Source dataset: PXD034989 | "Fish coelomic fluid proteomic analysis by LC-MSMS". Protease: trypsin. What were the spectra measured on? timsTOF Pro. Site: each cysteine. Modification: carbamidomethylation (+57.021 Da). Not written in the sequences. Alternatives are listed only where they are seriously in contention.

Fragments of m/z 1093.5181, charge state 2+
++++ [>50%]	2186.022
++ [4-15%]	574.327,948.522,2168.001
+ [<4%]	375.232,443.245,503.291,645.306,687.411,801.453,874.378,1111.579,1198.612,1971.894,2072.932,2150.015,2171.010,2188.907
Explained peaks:
y(3) 375.232
b(4) 443.245
y(4) 503.291
y(5) 574.327
b(6) 645.306
y(6) 687.411
y(7) 801.453
b(8) 874.378
y(8) 948.522
y(9) 1111.579
y(10) 1198.612
y(17) 1971.894
y(18) 2072.932
prec 2186.022
Call: LTLDSDNDNSYFNLAQSLR
Reliability: 0.99
Other possibilities: none in contention
Formula: C93H144N26O35
Cleavages seen: 13 of 18
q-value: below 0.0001
Protein match: Fibrinogen alpha chain (fga, A0A8C9XMM1)
Location: 112-130
Order taken from the database: L3-D4, S5-D6, N7-D8, S17-R19